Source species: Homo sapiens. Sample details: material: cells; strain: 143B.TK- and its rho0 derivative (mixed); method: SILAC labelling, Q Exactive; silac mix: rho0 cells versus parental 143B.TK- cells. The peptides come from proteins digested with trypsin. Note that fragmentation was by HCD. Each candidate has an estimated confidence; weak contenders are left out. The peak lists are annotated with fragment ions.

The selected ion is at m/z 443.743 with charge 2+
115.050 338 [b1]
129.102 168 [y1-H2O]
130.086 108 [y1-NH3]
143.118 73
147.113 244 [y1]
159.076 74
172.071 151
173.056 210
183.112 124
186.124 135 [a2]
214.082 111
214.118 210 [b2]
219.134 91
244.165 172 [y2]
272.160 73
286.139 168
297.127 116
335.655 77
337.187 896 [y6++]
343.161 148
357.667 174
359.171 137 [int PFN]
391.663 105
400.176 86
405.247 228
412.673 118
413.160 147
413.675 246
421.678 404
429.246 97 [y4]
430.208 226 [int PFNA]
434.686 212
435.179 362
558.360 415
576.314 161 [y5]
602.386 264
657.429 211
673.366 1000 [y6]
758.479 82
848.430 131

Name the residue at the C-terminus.
Lysine, i.e. K.

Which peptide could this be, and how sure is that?
  [Carbamyl]-AVPFNAPK: confident, 99%

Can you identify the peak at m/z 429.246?
m/z 429.246 is assigned as y4, that is, the last 4 residues (NAPK), charge 1+.

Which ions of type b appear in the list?
b1 and b2.

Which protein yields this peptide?
Coiled-coil domain-containing protein 124 (CCDC124, Q96CT7), residues 216 to 223.

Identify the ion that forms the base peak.
The ion observed at m/z 673.366 is y6. It represents the last 6 residues (PFNAPK), charge 1+.